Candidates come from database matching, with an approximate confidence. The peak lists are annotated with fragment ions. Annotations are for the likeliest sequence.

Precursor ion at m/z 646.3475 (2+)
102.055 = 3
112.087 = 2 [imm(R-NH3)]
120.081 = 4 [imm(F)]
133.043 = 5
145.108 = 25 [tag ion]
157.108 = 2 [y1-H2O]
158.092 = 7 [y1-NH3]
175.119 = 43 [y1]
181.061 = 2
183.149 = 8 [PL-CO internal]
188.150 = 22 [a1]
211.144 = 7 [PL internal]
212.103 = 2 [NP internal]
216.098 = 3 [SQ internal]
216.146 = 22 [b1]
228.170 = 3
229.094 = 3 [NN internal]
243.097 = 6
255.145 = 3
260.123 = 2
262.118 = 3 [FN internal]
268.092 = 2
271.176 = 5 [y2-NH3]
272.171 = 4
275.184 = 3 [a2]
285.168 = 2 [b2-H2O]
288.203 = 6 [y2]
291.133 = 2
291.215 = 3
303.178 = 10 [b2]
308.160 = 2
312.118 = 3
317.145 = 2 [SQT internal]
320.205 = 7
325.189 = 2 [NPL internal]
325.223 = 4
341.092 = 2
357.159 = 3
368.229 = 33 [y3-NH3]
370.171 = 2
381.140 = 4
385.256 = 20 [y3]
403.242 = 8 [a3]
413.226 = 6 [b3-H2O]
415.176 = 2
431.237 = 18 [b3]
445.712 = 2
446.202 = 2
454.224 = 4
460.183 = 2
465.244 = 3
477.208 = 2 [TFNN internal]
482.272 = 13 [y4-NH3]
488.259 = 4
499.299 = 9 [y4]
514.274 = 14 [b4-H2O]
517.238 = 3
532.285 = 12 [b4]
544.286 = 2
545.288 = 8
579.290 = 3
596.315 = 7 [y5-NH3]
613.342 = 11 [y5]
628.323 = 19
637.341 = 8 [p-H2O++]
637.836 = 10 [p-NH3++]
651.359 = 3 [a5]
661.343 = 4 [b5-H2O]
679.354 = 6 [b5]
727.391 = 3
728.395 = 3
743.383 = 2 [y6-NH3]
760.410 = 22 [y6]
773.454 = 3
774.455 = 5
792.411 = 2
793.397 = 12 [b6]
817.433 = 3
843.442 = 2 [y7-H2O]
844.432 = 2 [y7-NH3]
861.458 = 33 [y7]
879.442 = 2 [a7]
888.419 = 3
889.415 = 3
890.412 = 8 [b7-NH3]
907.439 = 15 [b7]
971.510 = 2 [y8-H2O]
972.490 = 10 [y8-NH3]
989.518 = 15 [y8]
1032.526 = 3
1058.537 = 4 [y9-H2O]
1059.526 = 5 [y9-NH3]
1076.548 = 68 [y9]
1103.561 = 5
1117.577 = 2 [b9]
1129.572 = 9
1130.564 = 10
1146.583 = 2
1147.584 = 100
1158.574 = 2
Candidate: (itraq4)-ASQTFNNPLR [secure, 99%]
Chemical formula: C53[13C]3H90N17[15N]O17
Calculated monoisotopic mass: 1290.6802 Da
Bonds covered: 9 of 9
Stretches of unproven order: none

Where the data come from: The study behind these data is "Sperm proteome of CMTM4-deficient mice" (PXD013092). The origin of the sample is Mus musculus. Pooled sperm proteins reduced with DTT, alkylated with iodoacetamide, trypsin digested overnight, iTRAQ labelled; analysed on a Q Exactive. Sample details: material: sperm; itraq mix: Cmtm4 knockout and wild type. Protease for the digest: trypsin. The measurements were made on Q Exactive.